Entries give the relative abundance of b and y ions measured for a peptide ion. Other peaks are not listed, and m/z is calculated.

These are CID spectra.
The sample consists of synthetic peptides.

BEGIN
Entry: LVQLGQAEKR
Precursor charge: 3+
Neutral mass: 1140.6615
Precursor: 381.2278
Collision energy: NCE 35
m/z,relative abundance,label
839.462,0.002,b8
801.458,0.001,y7
688.374,0.002,y6
639.382,0.002,b6
631.352,0.003,y5
514.796,0.073,y9^2+
511.324,0.001,b5
503.294,0.021,y4
484.282,0.011,b9^2+
465.262,1.000,y8^2+
454.302,0.015,b4
432.257,0.007,y3
401.233,0.122,y7^2+
344.690,0.092,y6^2+
341.218,0.046,b3
316.180,0.005,y5^2+
303.214,0.036,y2
252.150,0.004,y4^2+
213.160,0.139,b2
175.119,0.013,y1
END

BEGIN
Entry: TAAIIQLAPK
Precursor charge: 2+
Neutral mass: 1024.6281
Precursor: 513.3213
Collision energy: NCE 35
m/z,relative abundance,label
924.588,0.008,y9
879.530,0.029,b9
853.551,0.665,y8
782.513,0.865,y7
782.477,0.865,b8
711.440,0.278,b7
669.429,1.000,y6
598.356,0.064,b6
556.345,0.298,y5
470.297,0.137,b5
462.797,0.014,y9^2+
428.287,0.115,y4
427.279,0.171,y8^2+
391.760,0.028,y7^2+
357.213,0.347,b4
335.218,0.007,y6^2+
315.203,0.327,y3
244.166,0.688,y2
244.129,0.688,b3
173.092,0.152,b2
147.113,0.005,y1
END

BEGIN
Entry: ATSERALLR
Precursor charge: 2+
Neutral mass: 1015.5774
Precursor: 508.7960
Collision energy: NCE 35
m/z,relative abundance,label
945.548,0.002,y8
844.500,0.027,y7
842.473,1.000,b8
757.468,0.008,y6
729.389,0.378,b7
628.425,0.018,y5
616.305,0.071,b6
545.268,0.124,b5
473.277,0.207,y8^2+
472.324,0.479,y4
422.754,0.135,y7^2+
421.740,0.016,b8^2+
401.287,0.151,y3
389.167,0.017,b4
379.238,0.075,y6^2+
365.198,0.010,b7^2+
314.716,0.812,y5^2+
288.203,0.129,y2
273.138,0.002,b5^2+
260.124,0.004,b3
175.119,0.496,y1
173.092,0.069,b2
END

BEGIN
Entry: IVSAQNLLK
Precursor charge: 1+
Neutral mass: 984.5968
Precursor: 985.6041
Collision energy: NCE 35
m/z,relative abundance,label
872.520,0.089,y8
839.499,0.415,b8
773.452,1.000,y7
726.414,0.777,b7
686.420,0.301,y6
615.382,0.190,y5
613.330,0.269,b6
499.287,0.112,b5
487.324,0.385,y4
373.281,0.054,y3
371.229,0.015,b4
300.192,0.010,b3
END

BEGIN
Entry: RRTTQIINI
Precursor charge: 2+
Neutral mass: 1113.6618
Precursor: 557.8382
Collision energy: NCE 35
m/z,relative abundance,label
983.574,0.027,b8
958.568,0.036,y8
869.532,0.096,b7
802.467,0.007,y7
756.448,0.109,b6
701.419,0.011,y6
643.363,0.052,b5
600.372,0.023,y5
515.305,0.030,b4
479.788,0.342,y8^2+
472.313,0.025,y4
435.269,1.000,b7^2+
414.257,0.033,b3
378.727,0.609,b6^2+
359.229,0.045,y3
322.185,0.272,b5^2+
313.210,0.188,b2
258.156,0.021,b4^2+
246.145,0.181,y2
END

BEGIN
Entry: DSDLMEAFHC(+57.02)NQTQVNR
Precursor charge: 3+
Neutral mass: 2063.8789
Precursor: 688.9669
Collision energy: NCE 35
m/z,relative abundance,label
1448.557,0.003,b12
1320.498,0.003,b11
1206.455,0.001,b10
1019.469,0.018,y8
945.891,0.013,b16^2+
931.917,0.203,y15^2+
909.366,0.076,b8
888.869,0.052,b15^2+
874.404,0.139,y14^2+
859.438,0.026,y7
839.335,0.041,b14^2+
775.306,0.057,b13^2+
762.297,0.047,b7
745.395,0.036,y6
724.782,0.106,b12^2+
652.302,1.000,y10^2+
617.337,0.119,y5
603.731,0.028,b10^2+
578.767,0.610,y9^2+
562.218,0.093,b5
516.289,0.060,y4
510.238,0.029,y8^2+
431.177,0.078,b4
430.223,0.014,y7^2+
388.230,0.073,y3
373.201,0.033,y6^2+
318.093,0.060,b3
289.162,0.018,y2
203.066,0.001,b2
END

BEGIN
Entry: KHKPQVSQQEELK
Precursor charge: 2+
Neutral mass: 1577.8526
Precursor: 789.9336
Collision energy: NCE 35
m/z,relative abundance,label
1450.765,0.006,y12
1432.754,0.004,b12
1319.670,0.056,b11
1313.706,0.190,y11
1190.628,0.037,b10
1185.611,1.000,y10
1088.558,0.021,y9
1061.585,0.014,b9
960.500,0.038,y8
933.526,0.022,b8
861.431,0.109,y7
805.468,0.018,b7
774.399,0.020,y6
725.886,0.723,y12^2+
718.436,0.100,b6
716.881,0.293,b12^2+
660.339,0.090,b11^2+
657.357,0.223,y11^2+
646.341,0.017,y5
619.367,0.014,b5
593.309,0.022,y10^2+
544.783,0.001,y9^2+
531.296,0.002,b9^2+
518.282,0.009,y4
491.309,0.013,b4
480.753,0.002,y8^2+
394.256,0.074,b3
389.239,0.013,y3
266.161,0.169,b2
260.197,0.012,y2
END

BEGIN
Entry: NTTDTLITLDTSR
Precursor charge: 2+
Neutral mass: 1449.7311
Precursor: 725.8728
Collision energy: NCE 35
m/z,relative abundance,label
1276.627,0.010,b12
1235.648,0.281,y11
1189.595,0.042,b11
1134.600,0.173,y10
1088.547,0.059,b10
1019.573,0.160,y9
973.520,0.167,b9
918.525,0.183,y8
860.436,0.133,b8
805.441,0.801,y7
759.388,0.379,b7
692.357,1.000,y6
668.851,0.022,y12^2+
646.304,0.302,b6
618.328,0.068,y11^2+
591.310,0.292,y5
533.220,0.069,b5
510.290,0.002,y9^2+
478.226,0.457,y4
432.173,0.044,b4
403.224,0.001,y7^2+
363.199,0.095,y3
317.146,0.010,b3
262.151,0.029,y2
216.098,0.038,b2
END